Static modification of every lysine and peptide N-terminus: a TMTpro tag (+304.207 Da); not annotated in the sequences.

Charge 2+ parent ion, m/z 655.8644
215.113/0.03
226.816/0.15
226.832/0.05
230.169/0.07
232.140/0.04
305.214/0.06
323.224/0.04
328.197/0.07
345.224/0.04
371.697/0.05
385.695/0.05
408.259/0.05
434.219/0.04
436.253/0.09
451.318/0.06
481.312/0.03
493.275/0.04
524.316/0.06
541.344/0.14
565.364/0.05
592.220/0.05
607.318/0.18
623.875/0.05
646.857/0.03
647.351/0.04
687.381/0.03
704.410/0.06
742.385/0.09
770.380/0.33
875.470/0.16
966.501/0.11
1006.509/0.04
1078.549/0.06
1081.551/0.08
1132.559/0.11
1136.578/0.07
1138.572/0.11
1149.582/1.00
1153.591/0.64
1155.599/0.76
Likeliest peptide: MGNYPVLGR
Chance of being right: 99%
Precursor error: +0.4 ppm
Explained intensity: 32%
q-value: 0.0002
From protein: Probable hydrolytic enzyme (Bd0873, Q6MPI1)
Position in protein: 292-300
Order not fixed by the main ion series: P5-V6, G8-R9
Annotated peaks:
y2-NH3: 215.11
y2: 232.14
tag ion: 305.21
y3-NH3: 328.20
y3: 345.22
a1: 408.26
b1: 436.25
b2: 493.28
y5-NH3: 524.32
y5: 541.34
b3: 607.32
p-H2O++: 646.86
p-NH3++: 647.35
y6-NH3: 687.38
y6: 704.41
a4: 742.39
b4: 770.38
y8: 875.47
b6: 966.50

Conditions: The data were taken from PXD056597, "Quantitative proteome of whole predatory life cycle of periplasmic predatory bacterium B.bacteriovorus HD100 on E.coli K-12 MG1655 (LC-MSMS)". Species sampled: Bdellovibrio bacteriovorus HD100. Sample conditions: strain: HD100 and K-12 MG1655; material: cell pellet; genotype: wild type; medium: Ca/HEPES buffer. enzyme=trypsin. Run on Orbitrap Fusion Lumos.